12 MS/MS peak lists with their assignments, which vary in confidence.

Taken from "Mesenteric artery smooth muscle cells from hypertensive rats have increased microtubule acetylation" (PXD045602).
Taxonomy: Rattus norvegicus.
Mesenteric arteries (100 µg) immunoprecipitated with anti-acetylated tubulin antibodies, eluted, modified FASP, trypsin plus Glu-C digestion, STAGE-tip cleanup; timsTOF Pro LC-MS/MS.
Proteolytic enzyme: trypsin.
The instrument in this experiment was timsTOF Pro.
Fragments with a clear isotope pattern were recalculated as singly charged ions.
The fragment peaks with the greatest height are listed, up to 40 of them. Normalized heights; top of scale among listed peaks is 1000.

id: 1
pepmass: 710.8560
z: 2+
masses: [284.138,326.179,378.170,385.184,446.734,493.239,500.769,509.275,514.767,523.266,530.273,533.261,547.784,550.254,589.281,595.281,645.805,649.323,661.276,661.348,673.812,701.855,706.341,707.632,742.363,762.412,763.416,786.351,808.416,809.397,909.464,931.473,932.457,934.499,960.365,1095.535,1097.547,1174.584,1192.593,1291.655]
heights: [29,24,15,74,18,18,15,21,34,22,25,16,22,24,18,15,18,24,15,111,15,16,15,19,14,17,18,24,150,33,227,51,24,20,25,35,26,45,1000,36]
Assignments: internal PW (284.14), internal PWT (385.18), b5-H2O (595.28), y7 (661.35), precursor-H2O(2+) (701.86), y8 (808.42), y9 (909.46), y10 (1095.54), y11-H2O (1174.58), y11 (1192.59), y12 (1291.66)
Best match: EVPWTFGGGTKLE
Certainty: 0.99

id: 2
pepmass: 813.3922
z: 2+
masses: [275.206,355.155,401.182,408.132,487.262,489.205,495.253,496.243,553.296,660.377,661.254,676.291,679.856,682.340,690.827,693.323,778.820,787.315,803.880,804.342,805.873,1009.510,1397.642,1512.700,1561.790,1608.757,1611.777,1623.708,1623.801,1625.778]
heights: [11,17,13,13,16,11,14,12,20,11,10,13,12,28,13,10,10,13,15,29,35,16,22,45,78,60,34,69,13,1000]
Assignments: y2 (275.21), b4 (489.21), y4 (553.30), y5 (682.34), y11-H2O(2+) (690.83), y8 (1009.51), y12 (1512.70), precursor (1625.78)
Best match: LNNM[Oxidation]QDLVEDYKK
Certainty: 0.90

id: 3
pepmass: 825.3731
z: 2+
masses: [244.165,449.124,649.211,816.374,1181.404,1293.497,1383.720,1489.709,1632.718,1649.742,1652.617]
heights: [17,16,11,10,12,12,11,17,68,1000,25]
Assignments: y2 (244.17), b3 (449.12), b5 (649.21), precursor-H2O(2+) (816.37), b11 (1293.50), y13 (1489.71), precursor (1649.74)
Best match: C[Carbamidomethyl]C[Carbamidomethyl]QAEDKGAC[Carbamidomethyl]LLPK
Certainty: 0.90

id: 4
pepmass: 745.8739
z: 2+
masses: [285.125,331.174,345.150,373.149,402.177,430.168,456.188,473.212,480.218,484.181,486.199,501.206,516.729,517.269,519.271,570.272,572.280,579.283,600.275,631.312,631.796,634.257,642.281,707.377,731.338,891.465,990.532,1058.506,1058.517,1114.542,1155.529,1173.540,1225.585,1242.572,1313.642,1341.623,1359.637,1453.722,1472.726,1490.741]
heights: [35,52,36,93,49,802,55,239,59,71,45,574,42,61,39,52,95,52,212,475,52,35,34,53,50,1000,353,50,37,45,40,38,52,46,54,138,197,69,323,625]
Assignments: b5 (480.22), y5 (570.27), b6 (579.28), b7 (707.38), b11-H2O (1155.53), b11 (1173.54), b12-H2O (1242.57), b13-H2O (1341.62), b13 (1359.64), precursor (1490.74)
Best match: GAVHDVKDVLDSVL, carrying an aluminium ion in place of three protons (+23.958 Da) at an undetermined site
Certainty: 0.40

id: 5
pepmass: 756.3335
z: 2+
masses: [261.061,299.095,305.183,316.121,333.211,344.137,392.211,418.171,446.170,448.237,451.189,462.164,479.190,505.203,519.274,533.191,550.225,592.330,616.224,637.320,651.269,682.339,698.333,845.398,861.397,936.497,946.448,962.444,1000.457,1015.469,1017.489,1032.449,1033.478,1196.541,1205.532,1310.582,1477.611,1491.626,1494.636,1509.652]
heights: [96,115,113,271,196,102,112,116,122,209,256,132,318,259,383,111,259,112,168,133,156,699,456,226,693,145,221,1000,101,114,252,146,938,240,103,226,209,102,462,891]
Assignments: b3-NH3 (299.10), b3 (316.12), b5-NH3 (533.19), b6 (651.27), y7 (861.40), y8 (962.44), y9-H2O (1015.47), y9 (1033.48), y10 (1196.54), y11 (1310.58)
Best match: SNNYATHYAESVK[Formyl]
Certainty: 0.15
Not ruled out: SNNYATHYAES[Formyl]VK 0.10

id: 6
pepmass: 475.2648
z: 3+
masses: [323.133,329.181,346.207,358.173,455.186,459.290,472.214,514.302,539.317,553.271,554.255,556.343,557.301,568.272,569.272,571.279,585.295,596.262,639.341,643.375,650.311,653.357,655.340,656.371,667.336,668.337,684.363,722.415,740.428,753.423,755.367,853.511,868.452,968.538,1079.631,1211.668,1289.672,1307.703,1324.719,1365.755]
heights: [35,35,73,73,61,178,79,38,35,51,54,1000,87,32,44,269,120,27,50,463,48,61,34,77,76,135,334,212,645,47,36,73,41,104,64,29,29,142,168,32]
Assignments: no ion series assigned
Best match: no confident match

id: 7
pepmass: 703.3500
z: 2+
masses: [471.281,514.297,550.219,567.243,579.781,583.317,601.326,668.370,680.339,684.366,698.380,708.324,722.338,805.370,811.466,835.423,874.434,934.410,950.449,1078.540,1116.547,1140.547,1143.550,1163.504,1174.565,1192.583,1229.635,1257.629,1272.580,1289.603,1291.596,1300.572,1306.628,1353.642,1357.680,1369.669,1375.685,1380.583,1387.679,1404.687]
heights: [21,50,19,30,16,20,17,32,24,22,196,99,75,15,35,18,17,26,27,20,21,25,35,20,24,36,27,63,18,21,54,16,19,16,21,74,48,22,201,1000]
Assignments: y4 (514.30), y5-H2O (583.32), y5 (601.33), y6 (698.38), b6 (708.32), b7 (805.37), y7 (811.47), y8 (950.45), y9 (1078.54), y10-H2O (1174.57), y10 (1192.58), y11-NH3 (1289.60), y11 (1306.63)
Best match: VNNKDLPSPIER and an aluminium ion in place of three protons (+23.958 Da), position not fixed by the fragments
Certainty: 0.90

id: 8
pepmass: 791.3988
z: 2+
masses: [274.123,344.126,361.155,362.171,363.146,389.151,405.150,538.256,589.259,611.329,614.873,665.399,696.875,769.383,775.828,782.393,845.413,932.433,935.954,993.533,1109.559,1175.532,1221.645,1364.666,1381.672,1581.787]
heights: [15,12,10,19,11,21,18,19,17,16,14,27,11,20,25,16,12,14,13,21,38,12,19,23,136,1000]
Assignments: b3 (361.16), y4 (538.26), b5 (589.26), y10(2+) (611.33), precursor-H2O(2+) (782.39), y8 (993.53), y10 (1221.65), y11-NH3 (1364.67), y11 (1381.67), precursor (1581.79)
Best match: TVC[Carbamidomethyl]LDLDKVEAYR
Certainty: 0.80

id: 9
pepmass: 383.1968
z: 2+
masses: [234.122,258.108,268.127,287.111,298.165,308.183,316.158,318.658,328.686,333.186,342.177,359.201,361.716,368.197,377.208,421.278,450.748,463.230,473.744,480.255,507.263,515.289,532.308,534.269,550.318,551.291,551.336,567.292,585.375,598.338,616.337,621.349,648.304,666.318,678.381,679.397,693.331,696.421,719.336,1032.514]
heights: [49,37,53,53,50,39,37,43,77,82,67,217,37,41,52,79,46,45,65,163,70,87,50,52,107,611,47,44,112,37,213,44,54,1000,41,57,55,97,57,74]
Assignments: b3-H2O (268.13), y3-NH3 (316.16), y3 (333.19), y4-NH3 (463.23), y4 (480.26), y5-NH3 (534.27), y5 (551.29), y6-H2O (648.30), y6 (666.32)
Best match: VDAFGTR
Certainty: 0.99

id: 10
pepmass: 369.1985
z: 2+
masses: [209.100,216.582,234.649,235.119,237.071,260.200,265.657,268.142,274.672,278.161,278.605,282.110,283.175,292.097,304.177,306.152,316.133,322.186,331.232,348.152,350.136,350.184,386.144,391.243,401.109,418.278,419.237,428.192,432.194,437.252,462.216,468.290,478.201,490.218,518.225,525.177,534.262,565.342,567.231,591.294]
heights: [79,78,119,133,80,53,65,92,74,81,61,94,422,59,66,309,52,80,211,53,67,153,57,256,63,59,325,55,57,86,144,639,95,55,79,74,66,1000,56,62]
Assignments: internal HA (209.10), y4(2+) (234.65), internal PH (235.12), y5(2+) (283.18), internal PHA (306.15), internal HAL (322.19), y3 (331.23), internal PHAL (419.24), y4 (468.29), b5 (478.20), y5 (565.34)
Best match: GDPHALK
Certainty: 0.98

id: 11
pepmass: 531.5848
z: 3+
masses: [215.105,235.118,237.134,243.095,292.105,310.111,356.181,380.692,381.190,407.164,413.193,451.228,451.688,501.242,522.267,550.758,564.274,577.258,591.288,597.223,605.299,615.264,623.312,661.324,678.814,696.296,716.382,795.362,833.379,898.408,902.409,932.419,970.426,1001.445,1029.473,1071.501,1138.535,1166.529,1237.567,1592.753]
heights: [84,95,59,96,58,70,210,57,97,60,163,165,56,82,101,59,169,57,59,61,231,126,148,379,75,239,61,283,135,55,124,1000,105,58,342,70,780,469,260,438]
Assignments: y7(2+) (356.18), b8(2+) (413.19), b5 (522.27), b6-H2O (591.29), y13(2+) (661.32), y11 (1071.50), precursor (1592.75)
Best match: SSPHLSTN[Deamidated]GVSSFSGK
Certainty: 0.25

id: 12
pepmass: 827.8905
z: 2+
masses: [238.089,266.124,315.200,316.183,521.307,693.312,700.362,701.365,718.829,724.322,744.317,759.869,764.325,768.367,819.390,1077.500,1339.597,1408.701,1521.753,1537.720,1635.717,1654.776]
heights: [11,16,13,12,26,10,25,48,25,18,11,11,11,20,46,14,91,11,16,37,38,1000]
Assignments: b2 (266.12), y3 (316.18), b13(2+) (718.83), b14(2+) (768.37), b12 (1339.60), precursor (1654.78)
Best match: HQITDTTNGHYAPVT
Certainty: 0.85